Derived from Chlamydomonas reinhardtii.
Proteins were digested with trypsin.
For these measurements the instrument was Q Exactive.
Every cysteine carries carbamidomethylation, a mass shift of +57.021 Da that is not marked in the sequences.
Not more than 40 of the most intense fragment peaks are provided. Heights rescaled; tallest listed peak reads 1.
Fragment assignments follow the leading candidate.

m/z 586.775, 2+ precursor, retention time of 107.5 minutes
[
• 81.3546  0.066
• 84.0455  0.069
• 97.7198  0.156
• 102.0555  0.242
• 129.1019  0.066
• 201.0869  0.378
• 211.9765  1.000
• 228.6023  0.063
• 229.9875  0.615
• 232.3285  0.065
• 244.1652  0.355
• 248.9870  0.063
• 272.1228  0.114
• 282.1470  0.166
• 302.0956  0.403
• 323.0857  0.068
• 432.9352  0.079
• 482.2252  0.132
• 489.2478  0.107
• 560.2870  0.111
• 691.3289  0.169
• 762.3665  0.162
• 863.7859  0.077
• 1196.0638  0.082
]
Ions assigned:
244.1652 → y2
102.0555 → imm E
691.3289 → y6
282.1470 → b3
762.3665 → y7
482.2252 → b5
272.1228 → int AEA
560.2870 → y5
489.2478 → y4
84.0455 → a1
129.1019 → y1-H2O
Proposed peptide: (pyro)-QVAEAMANMPK
Certainty: 99%
Other contenders: nothing close
Theoretical neutral mass: 1171.5366 Da | Explained intensity: 35% | Backbone bonds with an ion: 6 of 10 | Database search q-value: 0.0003 | Precursor neutral mass: 1171.535 Da